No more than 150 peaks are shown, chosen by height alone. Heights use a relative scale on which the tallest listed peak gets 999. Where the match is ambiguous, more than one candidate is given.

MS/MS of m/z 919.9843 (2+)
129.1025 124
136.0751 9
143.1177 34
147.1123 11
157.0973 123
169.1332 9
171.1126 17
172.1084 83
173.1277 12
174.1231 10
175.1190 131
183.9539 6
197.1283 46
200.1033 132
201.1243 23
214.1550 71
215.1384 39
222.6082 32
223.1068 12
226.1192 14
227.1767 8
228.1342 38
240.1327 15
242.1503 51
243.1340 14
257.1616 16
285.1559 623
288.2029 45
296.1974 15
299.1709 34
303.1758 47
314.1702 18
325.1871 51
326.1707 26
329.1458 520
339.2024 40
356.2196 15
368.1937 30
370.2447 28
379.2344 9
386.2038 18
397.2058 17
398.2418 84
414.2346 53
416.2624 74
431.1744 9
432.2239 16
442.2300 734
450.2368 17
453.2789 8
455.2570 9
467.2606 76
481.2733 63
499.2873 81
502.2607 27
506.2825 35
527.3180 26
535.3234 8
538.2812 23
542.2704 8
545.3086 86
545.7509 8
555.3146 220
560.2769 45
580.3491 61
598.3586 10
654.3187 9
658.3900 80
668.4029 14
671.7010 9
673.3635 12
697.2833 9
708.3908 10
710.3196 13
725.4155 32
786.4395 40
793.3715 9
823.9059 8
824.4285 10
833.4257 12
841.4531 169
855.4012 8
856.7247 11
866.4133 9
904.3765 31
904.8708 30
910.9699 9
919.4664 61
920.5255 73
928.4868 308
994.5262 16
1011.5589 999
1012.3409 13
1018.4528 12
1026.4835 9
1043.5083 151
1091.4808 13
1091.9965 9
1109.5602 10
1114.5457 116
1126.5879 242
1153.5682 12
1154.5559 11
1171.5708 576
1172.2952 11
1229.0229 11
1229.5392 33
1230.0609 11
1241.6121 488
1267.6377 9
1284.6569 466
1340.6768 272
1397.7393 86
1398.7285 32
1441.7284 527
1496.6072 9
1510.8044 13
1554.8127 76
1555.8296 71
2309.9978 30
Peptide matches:
1. [Carbamidomethyl]-AAELILGADSPALQEQR | 0.70
Measured neutral mass: 1837.954 Da
Fragment annotation: {"143.1177": "int(LG-CO)", "171.1126": "int(LG)", "172.1084": "a2", "175.1190": "y1", "200.1033": "b2", "214.1550": "int(LQ-CO)", "215.1384": "int(EL-CO)", "227.1767": "int(LI)", "242.1503": "int(LQ)", "243.1340": "int(EL)", "303.1758": "y2", "314.1702": "int(AEL)", "329.1458": "b3", "356.2196": "int(ELI)", "414.2346": "a4", "432.2239": "y3", "442.2300": "b4", "527.3180": "a5", "542.2704": "y4-H2O", "555.3146": "b5", "560.2769": "y4", "668.4029": "b6", "673.3635": "y5", "725.4155": "b7", "824.4285": "y7-NH3", "841.4531": "y7", "910.9699": "p-H2O^2", "928.4868": "y8", "1026.4835": "y9-NH3", "1043.5083": "y9", "1114.5457": "y10", "1153.5682": "y11-H2O", "1171.5708": "y11", "1267.6377": "y12-NH3", "1284.6569": "y12", "1397.7393": "y13"}

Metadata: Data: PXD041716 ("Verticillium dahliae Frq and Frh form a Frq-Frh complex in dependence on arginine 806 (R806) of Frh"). This one is from Verticillium dahliae JR2. Conditions of this sample: strain: JR2; material: mycelium; medium: simulated xylem medium; time: 2 days; extract: GFP pull-down eluate. Protein cleavage by trypsin. The instrument was Q Exactive HF. Note that fragments of known charge are reported as if singly charged.